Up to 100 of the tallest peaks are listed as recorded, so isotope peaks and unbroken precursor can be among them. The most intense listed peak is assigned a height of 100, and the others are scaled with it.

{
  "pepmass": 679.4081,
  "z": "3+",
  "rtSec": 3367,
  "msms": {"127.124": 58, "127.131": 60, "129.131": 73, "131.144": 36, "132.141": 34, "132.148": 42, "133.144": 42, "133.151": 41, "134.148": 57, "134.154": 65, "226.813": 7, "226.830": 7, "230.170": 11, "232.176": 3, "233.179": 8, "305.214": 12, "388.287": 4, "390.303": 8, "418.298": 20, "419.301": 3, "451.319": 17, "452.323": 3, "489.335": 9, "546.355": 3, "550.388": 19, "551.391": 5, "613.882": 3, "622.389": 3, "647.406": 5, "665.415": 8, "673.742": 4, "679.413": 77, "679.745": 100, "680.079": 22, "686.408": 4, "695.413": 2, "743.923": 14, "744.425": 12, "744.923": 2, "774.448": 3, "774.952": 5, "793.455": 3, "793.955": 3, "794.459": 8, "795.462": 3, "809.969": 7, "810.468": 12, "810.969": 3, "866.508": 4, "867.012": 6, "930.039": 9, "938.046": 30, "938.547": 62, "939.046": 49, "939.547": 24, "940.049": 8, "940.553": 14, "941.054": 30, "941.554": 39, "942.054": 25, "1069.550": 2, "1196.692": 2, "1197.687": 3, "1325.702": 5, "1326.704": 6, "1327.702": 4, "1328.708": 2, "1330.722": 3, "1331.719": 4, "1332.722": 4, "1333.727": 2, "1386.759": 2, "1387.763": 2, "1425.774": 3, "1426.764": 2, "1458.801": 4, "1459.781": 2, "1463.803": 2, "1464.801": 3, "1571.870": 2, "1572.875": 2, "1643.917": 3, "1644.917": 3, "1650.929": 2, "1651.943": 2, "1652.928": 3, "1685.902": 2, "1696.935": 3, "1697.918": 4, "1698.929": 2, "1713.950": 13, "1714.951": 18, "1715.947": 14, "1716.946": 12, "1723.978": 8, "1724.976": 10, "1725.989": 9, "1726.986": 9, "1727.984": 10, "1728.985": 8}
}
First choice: (tmtpro)-LAGTYK(tmtpro)EDVK(tmtpro) (very strong)
Monoisotopic mass: 2035.2135 Da
Precursor error: -5.4 ppm
Intensity explained: 62%
Bonds covered: 9 of 9
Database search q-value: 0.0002
From protein: Dienelactone hydrolase family protein (Bd0982, Q6MP81)
Residues: 101-110
Taxon: Bdellovibrio bacteriovorus
Measured neutral mass: 2035.202 Da
Assignments: 451.32 y1, 550.39 y2, 665.42 y3, 794.46 y4, 613.88 y5(2+), 695.41 y6(2+), 774.45 y8(2+), 809.97 y9(2+), 418.30 b1, 489.34 b2, 546.36 b3, 647.41 b4, 810.47 b5, 686.41 b7(2+), 743.92 b8(2+), 793.46 b9(2+), 390.30 a1, 673.74 prec-NH3(3+), 679.41 prec(3+), 305.21 intact tag, 127.12 reporter ion, 127.13 reporter ion, 129.13 reporter ion, 131.14 reporter ion, 132.14 reporter ion, 132.15 reporter ion, 133.14 reporter ion, 133.15 reporter ion, 134.15 reporter ion, 134.15 reporter ion, 419.30 b1 iso1, 452.32 y1 iso1, 551.39 y2 iso1, 679.75 prec(3+) iso1, 680.08 prec(3+) iso2, 744.43 b8(2+) iso1, 744.92 b8(2+) iso2, 793.96 b9(2+) iso1, 795.46 y4 iso1

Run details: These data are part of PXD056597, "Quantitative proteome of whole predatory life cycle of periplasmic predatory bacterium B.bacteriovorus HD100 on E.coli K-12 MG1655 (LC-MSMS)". Species of origin: Bdellovibrio bacteriovorus HD100. The sample: strain: HD100 and K-12 MG1655; material: cell pellet; genotype: wild type; medium: Ca/HEPES buffer. The enzyme used for digestion was trypsin. Mass spectrometer used: Orbitrap Fusion Lumos.